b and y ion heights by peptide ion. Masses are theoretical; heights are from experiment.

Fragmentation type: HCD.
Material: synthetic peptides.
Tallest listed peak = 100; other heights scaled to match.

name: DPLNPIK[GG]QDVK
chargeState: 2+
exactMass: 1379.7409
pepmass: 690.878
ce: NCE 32
productMz: [147.11, 213.09, 246.18, 326.17, 361.21, 440.21, 471.27, 489.27, 528.30, 537.27, 568.29, 633.36, 650.35, 731.40, 844.49, 941.54, 1020.55, 1055.58, 1135.57, 1168.67]
intensity: [8, 27, 14, 26, 3, 21, 13, 9, 4, 2, 1, 6, 1, 18, 6, 100, 2, 32, 2, 7]
annotation: ["y1", "b2", "y2", "b3", "y3", "b4", "y7^2+", "y4", "y8^2+", "b5", "b9^2+", "y10^2+", "b6", "y5", "y6", "y7", "b8", "y8", "b9", "y9"]

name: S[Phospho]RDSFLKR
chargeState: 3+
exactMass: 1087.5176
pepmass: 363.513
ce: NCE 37
productMz: [175.12, 208.65, 282.19, 303.21, 325.70, 416.30, 439.13, 526.17, 563.37]
intensity: [96, 6, 5, 100, 3, 77, 1, 2, 7]
annotation: ["y1", "y3^2+", "y4^2+", "y2", "y5^2+", "y3", "b3", "b4", "y4"]

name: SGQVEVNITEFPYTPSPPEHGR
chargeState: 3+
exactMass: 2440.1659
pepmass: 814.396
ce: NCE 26
productMz: [273.12, 346.68, 372.19, 438.72, 489.24, 498.24, 501.23, 600.30, 619.30, 692.35, 692.84, 779.38, 807.88, 827.43, 864.42, 876.43, 921.44, 970.98, 977.48, 1035.50, 1085.03, 1140.54, 1237.60, 1384.66]
intensity: [56, 58, 21, 39, 13, 8, 14, 16, 41, 70, 23, 9, 16, 9, 15, 100, 29, 34, 28, 50, 32, 12, 61, 17]
annotation: ["b3", "y6^2+", "b4", "y8^2+", "y9^2+", "y4", "b5", "b6", "y11^2+", "y6", "y12^2+", "y7", "y14^2+", "b8", "y15^2+", "y8", "y16^2+", "y17^2+", "y9", "y18^2+", "y19^2+", "y10", "y11", "y12"]

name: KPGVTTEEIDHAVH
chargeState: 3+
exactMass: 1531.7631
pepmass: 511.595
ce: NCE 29
productMz: [156.08, 226.15, 232.12, 255.15, 283.18, 289.64, 326.18, 346.18, 357.20, 382.24, 410.70, 421.72, 463.24, 475.22, 483.29, 525.75, 535.77, 576.27, 578.27, 584.34, 604.30, 625.80, 639.82, 654.31, 689.35, 691.35, 702.84, 713.38, 820.39, 842.43, 949.44, 955.51, 1050.49, 1070.54, 1151.53, 1250.60, 1307.62]
intensity: [100, 16, 27, 18, 3, 16, 19, 17, 2, 7, 10, 4, 32, 5, 5, 8, 2, 23, 45, 10, 17, 8, 22, 24, 14, 17, 85, 23, 13, 35, 8, 3, 7, 9, 13, 7, 2]
annotation: ["y1", "b2", "y4^2+", "y2", "b3", "y5^2+", "y3", "y6^2+", "b7^2+", "b4", "y7^2+", "b8^2+", "y4", "y8^2+", "b5", "y9^2+", "b10^2+", "y10^2+", "y5", "b6", "b11^2+", "y11^2+", "b12^2+", "y12^2+", "b13^2+", "y6", "y13^2+", "b7", "y7", "b8", "y8", "b9", "y9", "b10", "y10", "y11", "y12"]